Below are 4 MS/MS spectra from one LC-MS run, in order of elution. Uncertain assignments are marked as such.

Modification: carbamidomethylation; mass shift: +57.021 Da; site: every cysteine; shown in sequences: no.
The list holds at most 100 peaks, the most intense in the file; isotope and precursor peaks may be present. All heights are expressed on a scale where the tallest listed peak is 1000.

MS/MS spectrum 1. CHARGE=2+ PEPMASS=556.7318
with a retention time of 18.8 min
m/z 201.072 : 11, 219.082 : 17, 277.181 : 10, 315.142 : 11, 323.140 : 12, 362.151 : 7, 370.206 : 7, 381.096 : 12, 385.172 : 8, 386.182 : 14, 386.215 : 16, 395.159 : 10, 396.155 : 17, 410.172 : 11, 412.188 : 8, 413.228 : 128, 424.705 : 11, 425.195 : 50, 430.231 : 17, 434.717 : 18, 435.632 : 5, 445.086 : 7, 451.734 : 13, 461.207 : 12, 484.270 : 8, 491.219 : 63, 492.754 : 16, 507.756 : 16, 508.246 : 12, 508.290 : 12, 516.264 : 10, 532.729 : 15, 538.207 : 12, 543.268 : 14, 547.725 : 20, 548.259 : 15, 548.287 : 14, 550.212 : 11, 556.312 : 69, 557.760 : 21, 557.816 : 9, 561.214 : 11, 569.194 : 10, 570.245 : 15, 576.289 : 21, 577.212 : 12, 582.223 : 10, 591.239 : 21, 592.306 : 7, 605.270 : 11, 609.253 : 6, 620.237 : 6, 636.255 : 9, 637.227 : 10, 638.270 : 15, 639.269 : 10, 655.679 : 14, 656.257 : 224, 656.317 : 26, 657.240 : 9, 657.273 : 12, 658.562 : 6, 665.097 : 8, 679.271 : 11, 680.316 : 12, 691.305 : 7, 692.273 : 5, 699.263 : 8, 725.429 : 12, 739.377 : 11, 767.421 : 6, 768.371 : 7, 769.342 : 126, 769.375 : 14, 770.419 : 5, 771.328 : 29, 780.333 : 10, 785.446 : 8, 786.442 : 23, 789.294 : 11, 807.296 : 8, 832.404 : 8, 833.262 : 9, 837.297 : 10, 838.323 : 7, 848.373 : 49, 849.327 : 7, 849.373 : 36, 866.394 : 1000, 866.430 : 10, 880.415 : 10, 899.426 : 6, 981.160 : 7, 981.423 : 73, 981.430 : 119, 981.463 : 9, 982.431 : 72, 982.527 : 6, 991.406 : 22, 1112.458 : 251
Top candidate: MDPIY(+79.97)HTR
Estimated probability: 99%
Bond coverage: 6 of 7
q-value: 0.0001
Species: Homo sapiens
Stretches of unproven order: T7-R8
Identified fragments: 219.082 (a2); 381.096 (int(Y(+79.97)H)); 385.172 (y5++); 413.228 (y3); 491.219 (y7++); 547.725 (precursor-H2O++); 591.239 (int(PIY(+79.97)H)); 656.257 (y4); 769.342 (y5); 837.297 (b6); 866.394 (y6); 981.423 (y7); 982.431 (y7 13C); 1112.458 (precursor)

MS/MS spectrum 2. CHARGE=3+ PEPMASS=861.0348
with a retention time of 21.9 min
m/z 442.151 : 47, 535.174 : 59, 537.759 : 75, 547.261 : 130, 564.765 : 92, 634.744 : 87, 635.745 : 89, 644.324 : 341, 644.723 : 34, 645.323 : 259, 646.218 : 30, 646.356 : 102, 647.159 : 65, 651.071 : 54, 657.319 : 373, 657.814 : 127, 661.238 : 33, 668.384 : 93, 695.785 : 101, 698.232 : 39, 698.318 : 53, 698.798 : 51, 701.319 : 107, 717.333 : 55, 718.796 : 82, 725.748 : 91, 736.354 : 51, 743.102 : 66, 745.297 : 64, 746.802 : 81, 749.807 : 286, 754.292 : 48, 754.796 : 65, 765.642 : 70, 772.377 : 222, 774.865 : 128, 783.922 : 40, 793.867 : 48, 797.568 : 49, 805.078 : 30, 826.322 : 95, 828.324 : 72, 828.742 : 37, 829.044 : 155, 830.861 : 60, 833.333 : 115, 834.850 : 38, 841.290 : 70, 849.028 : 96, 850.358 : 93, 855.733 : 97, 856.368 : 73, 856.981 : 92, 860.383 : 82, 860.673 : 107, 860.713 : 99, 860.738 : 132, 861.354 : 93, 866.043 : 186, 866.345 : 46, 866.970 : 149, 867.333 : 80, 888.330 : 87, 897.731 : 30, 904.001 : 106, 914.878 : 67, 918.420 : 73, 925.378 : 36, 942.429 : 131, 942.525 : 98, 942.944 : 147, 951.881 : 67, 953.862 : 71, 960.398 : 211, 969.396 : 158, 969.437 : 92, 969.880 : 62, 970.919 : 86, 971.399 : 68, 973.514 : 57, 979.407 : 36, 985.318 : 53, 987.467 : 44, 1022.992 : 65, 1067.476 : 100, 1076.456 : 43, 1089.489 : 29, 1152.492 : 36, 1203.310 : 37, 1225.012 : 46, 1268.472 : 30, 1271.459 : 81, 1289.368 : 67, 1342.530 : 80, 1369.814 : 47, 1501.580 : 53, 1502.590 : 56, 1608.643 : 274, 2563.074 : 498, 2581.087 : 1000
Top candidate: KSEDGT(+79.97)PAEDGTPAATGGSQPPSMGR
Estimated probability: 50%
Alternative assignments: KS(+79.97)EDGTPAEDGTPAATGGSQPPSMGR (prob. 40%)
The site of the modification is ambiguous.
Species: Homo sapiens
Identified fragments for the leading candidate: 537.759 (y11++); 547.261 (y5); 564.765 (y12-NH3++); 634.744 (b12++); 644.324 (y6); 645.323 (y6 13C); 657.319 (y14++); 698.232 (b6); 718.796 (b14++); 736.354 (y16++); 745.297 (b15-H2O++); 754.292 (b15++); 754.796 (b15++ 13C); 772.377 (y7); 793.867 (y17++); 833.333 (b17++); 856.368 (b19-H3PO4++); 866.345 (b8); 942.429 (y20++); 960.398 (b20-H2O++); 969.396 (b20++); 1268.472 (b12); 1608.643 (b16); 2581.087 (precursor)

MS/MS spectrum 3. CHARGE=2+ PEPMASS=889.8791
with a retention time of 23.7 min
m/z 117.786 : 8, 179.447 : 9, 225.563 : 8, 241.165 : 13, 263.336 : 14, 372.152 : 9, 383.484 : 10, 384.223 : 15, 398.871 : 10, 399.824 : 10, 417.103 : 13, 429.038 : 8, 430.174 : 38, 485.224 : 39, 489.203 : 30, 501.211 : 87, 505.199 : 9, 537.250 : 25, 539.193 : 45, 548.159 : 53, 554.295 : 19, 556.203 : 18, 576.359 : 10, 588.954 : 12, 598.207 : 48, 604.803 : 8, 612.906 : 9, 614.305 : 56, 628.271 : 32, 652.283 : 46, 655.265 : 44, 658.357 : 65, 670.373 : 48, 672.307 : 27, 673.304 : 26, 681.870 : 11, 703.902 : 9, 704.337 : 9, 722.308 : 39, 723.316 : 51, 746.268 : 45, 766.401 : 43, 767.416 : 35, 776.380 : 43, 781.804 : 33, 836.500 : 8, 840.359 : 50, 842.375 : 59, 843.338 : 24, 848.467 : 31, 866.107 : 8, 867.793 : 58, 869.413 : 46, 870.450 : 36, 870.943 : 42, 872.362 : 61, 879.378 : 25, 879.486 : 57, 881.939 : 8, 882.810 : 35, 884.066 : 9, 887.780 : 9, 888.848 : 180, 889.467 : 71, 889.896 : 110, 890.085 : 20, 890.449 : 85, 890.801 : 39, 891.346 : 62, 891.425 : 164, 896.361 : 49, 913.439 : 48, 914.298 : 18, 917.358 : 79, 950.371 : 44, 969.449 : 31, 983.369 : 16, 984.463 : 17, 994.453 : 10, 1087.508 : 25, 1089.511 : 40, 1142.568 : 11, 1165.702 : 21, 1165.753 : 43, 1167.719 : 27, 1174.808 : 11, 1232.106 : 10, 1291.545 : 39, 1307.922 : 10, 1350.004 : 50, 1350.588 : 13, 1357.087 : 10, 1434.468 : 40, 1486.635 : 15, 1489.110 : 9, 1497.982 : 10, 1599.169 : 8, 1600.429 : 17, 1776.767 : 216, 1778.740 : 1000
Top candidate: YEHALSQCSVDVY(+79.97)K
Estimated probability: 65%
Alternative assignments: YEHALSQCS(+79.97)VDVYK (prob. 25%)
The site of the modification is ambiguous.
Species: Homo sapiens
Identified fragments for the leading candidate: 430.174 (b3); 489.203 (y3); 501.211 (b4); 614.305 (b5); 950.371 (y7); 1486.635 (y12); 1778.740 (precursor)

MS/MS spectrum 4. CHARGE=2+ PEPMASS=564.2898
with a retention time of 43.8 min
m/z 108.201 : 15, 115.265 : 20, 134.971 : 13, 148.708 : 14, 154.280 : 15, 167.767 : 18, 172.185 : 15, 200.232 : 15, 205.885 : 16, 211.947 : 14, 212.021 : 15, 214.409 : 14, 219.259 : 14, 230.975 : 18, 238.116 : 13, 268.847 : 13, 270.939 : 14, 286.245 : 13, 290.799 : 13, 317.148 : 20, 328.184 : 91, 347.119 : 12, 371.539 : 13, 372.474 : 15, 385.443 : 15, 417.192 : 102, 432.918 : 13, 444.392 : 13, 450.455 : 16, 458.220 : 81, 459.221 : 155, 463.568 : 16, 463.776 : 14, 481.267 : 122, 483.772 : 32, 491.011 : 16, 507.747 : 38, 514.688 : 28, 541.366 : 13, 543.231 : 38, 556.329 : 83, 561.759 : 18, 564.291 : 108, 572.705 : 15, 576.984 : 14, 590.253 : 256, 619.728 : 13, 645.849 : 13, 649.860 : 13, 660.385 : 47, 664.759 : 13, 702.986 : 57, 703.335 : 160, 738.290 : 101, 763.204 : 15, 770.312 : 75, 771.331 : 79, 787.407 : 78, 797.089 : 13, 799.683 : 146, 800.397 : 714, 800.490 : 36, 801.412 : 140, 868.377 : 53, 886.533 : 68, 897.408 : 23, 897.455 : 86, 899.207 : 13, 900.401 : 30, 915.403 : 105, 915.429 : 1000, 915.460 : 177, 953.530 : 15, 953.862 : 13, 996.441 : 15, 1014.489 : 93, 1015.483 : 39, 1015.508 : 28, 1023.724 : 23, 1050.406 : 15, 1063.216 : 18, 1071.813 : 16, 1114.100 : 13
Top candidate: LVDPLY(+79.97)SIK
Estimated probability: 99%
Bond coverage: 6 of 8
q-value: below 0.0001
Species: Homo sapiens
Stretches of unproven order: Y6-S7, I8-K9
Identified fragments: 328.184 (b3); 458.220 (y7++); 507.747 (y8++); 564.291 (precursor++); 590.253 (y4); 703.335 (y5); 800.397 (y6); 868.377 (b7); 897.408 (y7-H2O); 915.429 (y7); 1014.489 (y8)

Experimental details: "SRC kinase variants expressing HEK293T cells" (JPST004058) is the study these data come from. Taxon: Homo sapiens. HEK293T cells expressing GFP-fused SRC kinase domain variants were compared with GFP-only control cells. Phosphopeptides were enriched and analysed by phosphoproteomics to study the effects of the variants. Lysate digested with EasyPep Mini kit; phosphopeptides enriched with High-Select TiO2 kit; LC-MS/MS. The sample: strain: HEK293T; material: cell lysate; extract: TiO2 phosphopeptide enrichment. The proteins were cleaved with trypsin.